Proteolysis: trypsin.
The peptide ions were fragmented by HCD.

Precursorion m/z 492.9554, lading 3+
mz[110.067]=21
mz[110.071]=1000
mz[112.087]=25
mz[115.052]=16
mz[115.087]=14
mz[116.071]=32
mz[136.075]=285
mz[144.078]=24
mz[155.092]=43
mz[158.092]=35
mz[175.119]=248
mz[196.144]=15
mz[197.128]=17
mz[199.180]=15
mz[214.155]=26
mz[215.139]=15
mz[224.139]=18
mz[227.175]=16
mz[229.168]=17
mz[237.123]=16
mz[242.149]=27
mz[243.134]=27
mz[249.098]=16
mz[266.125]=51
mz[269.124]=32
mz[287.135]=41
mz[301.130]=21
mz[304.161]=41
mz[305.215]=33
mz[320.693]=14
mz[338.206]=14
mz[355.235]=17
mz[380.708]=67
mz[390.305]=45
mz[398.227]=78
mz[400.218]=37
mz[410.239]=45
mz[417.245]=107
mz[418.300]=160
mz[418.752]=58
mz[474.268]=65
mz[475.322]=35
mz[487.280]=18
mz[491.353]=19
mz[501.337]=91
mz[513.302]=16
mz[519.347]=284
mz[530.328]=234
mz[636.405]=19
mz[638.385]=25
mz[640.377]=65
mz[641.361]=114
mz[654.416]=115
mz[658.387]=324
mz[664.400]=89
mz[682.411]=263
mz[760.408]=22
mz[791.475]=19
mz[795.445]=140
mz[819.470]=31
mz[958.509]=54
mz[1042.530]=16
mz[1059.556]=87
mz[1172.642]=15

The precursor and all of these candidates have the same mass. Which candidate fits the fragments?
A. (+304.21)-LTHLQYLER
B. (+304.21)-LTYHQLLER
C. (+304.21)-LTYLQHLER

B: (+304.21)-LTYHQLLER. The number of matched b and y ions is 7 for A, 15 for B and 10 for C.

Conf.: 99%
Labelled peaks: 110.071: immonium H | 658.387: y5 | 136.075: immonium Y | 519.347: b2 | 682.411: b3 | 175.119: y1 | 530.328: y4 | 418.300: b1 | 795.445: y6 | 654.416: a3 | 641.361: y5-NH3 | 417.245: y3 | 501.337: b2-H2O | 664.400: b3-H2O | 1059.556: y8 | 398.227: y6^2 | 640.377: y5-H2O | 474.268: b5^2 | 958.509: y7 | 266.125: internal HQ | 390.305: a1 | 410.239: b4^2 | 304.161: y2 | 287.135: y2-NH3 | 400.218: y3-NH3 | 158.092: y1-NH3 | 305.215: intact tag | 819.470: b4 | 243.134: internal LE | 242.149: internal QL | 214.155: internal QL-CO | 112.087: immonium R-NH3 | 301.130: internal YH | 491.353: a2 | 791.475: a4 | 487.280: prec-NH3^3 | 355.235: internal QLL | 1042.530: y8-NH3 | 227.175: internal LL | 513.302: y4-NH3 | 199.180: internal LL-CO | 215.139: internal LE-CO | 320.693: y5-H2O^2